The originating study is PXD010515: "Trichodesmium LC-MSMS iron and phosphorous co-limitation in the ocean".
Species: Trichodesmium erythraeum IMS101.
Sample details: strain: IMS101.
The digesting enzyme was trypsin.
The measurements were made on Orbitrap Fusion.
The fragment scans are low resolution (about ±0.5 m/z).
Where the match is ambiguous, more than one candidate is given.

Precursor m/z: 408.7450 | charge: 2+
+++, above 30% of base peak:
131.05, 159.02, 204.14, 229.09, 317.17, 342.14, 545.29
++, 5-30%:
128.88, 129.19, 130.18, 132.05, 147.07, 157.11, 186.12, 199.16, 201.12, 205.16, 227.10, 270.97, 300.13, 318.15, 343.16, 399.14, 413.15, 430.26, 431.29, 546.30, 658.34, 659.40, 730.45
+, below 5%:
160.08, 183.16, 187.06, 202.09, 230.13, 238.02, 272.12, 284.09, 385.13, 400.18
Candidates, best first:
  SALDILGK, 0.99
Mods: none
Molecular formula: C36H65N9O12
Theoretical neutral mass: 815.4753 Da
Intensity explained: 59%
Organism: Trichodesmium erythraeum
What each peak is:
147.07  y1
204.14  y2
317.17  y3
430.26  y4
545.29  y5
658.34  y6
159.02  b2
272.12  b3
186.12  y2-H2O
300.13  y3-NH3
413.15  y4-NH3
131.05  a2
431.29  y4 M+1